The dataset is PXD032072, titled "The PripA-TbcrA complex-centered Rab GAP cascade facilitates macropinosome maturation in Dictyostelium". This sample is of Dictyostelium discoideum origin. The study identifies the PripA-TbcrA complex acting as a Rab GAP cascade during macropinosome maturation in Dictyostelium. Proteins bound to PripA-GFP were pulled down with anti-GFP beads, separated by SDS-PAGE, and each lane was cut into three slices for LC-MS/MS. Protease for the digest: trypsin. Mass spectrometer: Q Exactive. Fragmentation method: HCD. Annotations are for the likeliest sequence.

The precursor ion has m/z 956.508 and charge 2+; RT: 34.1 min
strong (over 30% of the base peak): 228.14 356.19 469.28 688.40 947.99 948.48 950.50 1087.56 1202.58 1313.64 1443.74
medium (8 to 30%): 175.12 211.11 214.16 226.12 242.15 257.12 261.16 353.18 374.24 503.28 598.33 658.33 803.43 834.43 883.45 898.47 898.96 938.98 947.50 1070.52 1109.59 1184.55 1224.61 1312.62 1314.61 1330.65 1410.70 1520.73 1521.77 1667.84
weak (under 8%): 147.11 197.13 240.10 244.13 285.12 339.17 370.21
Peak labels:
y1+: 147.11
y2+: 261.16
y3+: 374.24
y4+: 503.28
y6+: 688.40
y7+: 803.43
y8+: 950.50
y9+: 1087.56
y10+: 1202.58
y11+: 1330.65
y12+: 1443.74
b2+: 228.14
b3+: 356.19
b4+: 469.28
b9+: 1109.59
b10+: 1224.61
b15++: 883.45
y2-NH3+: 244.13
y9-NH3+: 1070.52
y10-H2O+: 1184.55
y11-H2O+: 1312.62
y11-NH3+: 1313.64
y14-NH3+: 1667.84
y14-NH3++: 834.43
y15-NH3++: 898.47
b2-NH3+: 211.11
b3-NH3+: 339.17
b13-H2O+: 1520.73
b13-NH3+: 1521.77
parent-H2O++: 947.50
parent-NH3++: 947.99
QL-CO internal: 214.16
QL internal: 242.15
QQ internal: 257.12
QQL internal: 370.21
Top hit: VQQLLQDHFN[Deamidated]GKELNK
Confidence: 0.99
Modified residues: deamidation on N10; Calculated monoisotopic mass: 1910.9850 Da; Share of listed intensity explained: 84%; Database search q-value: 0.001; Source protein: Heat shock cognate 70 kDa protein 2 (hspE-1, Q557E0); Position in protein: 345-360; Species: Dictyostelium discoideum; Measured neutral mass: 1911.001 Da